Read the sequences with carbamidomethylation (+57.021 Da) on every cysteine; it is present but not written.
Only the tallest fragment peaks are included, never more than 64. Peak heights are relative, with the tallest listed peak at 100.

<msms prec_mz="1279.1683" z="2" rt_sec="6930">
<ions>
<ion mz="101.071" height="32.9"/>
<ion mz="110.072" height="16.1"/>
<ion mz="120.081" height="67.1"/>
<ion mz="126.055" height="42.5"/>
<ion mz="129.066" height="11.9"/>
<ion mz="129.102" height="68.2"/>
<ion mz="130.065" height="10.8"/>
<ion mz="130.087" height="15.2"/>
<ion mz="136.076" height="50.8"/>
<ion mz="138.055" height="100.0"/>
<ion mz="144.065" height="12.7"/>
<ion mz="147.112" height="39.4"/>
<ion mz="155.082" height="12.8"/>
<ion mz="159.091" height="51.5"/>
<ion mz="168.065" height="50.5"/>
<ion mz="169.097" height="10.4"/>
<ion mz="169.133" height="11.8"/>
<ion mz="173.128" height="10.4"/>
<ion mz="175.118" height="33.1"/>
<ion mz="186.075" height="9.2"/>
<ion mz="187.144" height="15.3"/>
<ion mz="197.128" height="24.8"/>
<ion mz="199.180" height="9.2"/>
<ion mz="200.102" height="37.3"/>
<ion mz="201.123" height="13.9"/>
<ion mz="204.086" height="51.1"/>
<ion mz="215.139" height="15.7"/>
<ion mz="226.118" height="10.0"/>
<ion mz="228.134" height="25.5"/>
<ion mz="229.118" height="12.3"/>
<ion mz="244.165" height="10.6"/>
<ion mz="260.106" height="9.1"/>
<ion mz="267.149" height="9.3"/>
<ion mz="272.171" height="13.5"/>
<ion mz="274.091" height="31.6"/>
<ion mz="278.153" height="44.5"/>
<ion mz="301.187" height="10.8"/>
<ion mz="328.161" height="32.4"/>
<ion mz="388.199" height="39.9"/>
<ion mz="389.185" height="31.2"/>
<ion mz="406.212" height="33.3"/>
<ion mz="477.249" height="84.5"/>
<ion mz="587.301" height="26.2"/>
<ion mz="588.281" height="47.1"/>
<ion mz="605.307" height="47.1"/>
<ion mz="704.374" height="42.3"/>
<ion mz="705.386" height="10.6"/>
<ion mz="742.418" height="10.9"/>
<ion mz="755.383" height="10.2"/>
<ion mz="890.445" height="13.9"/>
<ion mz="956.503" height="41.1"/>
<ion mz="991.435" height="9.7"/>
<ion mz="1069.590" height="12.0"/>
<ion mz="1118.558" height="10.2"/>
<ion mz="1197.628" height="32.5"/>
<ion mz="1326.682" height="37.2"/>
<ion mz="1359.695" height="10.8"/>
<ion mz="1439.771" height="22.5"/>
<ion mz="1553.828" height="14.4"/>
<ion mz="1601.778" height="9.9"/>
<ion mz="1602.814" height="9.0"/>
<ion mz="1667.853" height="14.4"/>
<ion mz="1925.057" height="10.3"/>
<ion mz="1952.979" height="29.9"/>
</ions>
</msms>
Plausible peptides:
1. ILTGNSRVDLQEINNWVQAQMK [95%]
Modifications: none | Molecular formula: C110H181N33O35S | Calculated mass: 2556.3119 Da | Mass error: +4.0 ppm | Backbone bonds with an ion: 13 of 21 | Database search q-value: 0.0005 | Protein: Pigment epithelium-derived factor (SERPINF1, Q95121) | Location: 166-187 | Taxon: Bos taurus | Order not fixed by the main ion series: I1-R7, V8-D9, Q11-E12
Ions assigned: 101.071 imm(Q), 129.102 y1-H2O, 130.087 y1-NH3, 147.112 y1, 159.091 imm(W), 199.180 a2, 278.153 y2, 328.161 int(QAQ), 388.199 y3-H2O, 389.185 y3-NH3, 406.212 y3, 477.249 y4, 588.281 y5-NH3, 605.307 y5, 704.374 y6, 742.418 b7, 890.445 y7, 956.503 b9, 1069.590 b10, 1118.558 y9, 1326.682 b12, 1439.771 b13, 1553.828 b14, 1667.853 b15

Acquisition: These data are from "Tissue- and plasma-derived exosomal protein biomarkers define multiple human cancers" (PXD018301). Organisms in this study: Homo sapiens and Mus musculus. Experimental condition: strain: Pan02 (pancreatic cancer cell line); material: exosomes from cell culture supernatant; extract: sequential ultracentrifugation, tryptic digest. The peptides come from proteins digested with trypsin. Method used for fragmentation: HCD.